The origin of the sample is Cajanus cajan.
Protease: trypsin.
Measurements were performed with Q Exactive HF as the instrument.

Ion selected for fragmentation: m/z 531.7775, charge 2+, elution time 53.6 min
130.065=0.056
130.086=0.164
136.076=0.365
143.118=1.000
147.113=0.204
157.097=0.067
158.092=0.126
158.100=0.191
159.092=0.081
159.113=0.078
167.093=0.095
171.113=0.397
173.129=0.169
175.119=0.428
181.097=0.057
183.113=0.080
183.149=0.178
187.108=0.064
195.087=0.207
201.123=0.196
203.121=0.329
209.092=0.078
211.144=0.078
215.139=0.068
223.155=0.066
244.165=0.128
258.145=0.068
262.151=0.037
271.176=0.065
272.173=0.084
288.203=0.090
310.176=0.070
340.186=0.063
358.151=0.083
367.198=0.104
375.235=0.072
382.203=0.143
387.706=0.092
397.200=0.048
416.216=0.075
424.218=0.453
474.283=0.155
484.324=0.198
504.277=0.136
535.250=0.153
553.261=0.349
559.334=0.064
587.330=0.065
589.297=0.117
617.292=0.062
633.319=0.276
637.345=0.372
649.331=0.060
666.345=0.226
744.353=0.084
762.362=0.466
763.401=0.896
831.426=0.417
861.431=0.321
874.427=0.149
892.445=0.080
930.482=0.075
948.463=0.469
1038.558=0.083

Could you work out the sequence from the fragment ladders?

The precursor m/z of 531.7775 at charge 2+ translates to a neutral mass of 1061.540 Da.

y series read C-terminus first; origin at water plus a proton (19.018):
y1 147.113: +128.095 = K
y2 310.176: +163.063 = Y
y3 367.198: +57.022 = G
y4 424.218: +57.020 = G
y5 553.261: +129.043 = E
y6 666.345: +113.084 = L/I
y7 763.401: +97.056 = P
y8 892.445: +129.044 = E
MH+ minus the last y ion: 170.10 = tentatively A + V, or G + L/I, order unknown

The steps fix (170.10 Da)EPLEGGYK, where a mass stands for residues that they leave open. L stands for leucine or isoleucine, which have the same mass.

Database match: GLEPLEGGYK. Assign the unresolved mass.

170.10: GL, 170.106 by calculation
Total: 1061.539 Da calculated, 1061.540 Da from the precursor.

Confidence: almost certain
Peaks accounted for: y1-NH3 130.086 | imm. Y 136.076 | a2 143.118 | y1 147.113 | b2 171.113 | internal-PL-CO 183.149 | internal-PL 211.144 | y2 310.176 | internal-LEP 340.186 | y3 367.198 | y7^2 382.203 | y4 424.218 | y5-H2O 535.250 | y5 553.261 | internal-PLEGGY 617.292 | y6 666.345 | y7 763.401 | y8-H2O 874.427 | y8 892.445